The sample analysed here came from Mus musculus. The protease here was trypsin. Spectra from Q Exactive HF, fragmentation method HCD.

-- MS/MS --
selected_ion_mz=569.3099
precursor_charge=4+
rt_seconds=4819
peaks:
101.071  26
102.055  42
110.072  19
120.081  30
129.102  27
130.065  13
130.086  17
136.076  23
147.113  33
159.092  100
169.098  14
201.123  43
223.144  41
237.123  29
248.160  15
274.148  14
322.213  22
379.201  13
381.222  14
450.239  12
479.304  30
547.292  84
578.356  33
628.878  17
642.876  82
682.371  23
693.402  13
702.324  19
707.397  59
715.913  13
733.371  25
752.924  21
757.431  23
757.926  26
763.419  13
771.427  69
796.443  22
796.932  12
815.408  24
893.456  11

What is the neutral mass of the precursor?
Result 2273.210 Da; calc: (m/z − 1.00728) × 4.

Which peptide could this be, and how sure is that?
RIFRLLGTPTEEQWPAMTK (prob. 99%)

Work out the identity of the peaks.
159.092: immonium W, 547.292: y5+, 642.876: b11++, 771.427: b13++, 707.397: b12++, 102.055: immonium E, 578.356: b10++, 147.113: y1+, 120.081: immonium F, 479.304: b8++, 129.102: y1-H2O+, 101.071: immonium Q, 733.371: y6+, 130.086: y1-NH3+, 248.160: y2+, 169.098: internal PA, 274.148: y5++, 379.201: y3+, 450.239: y4+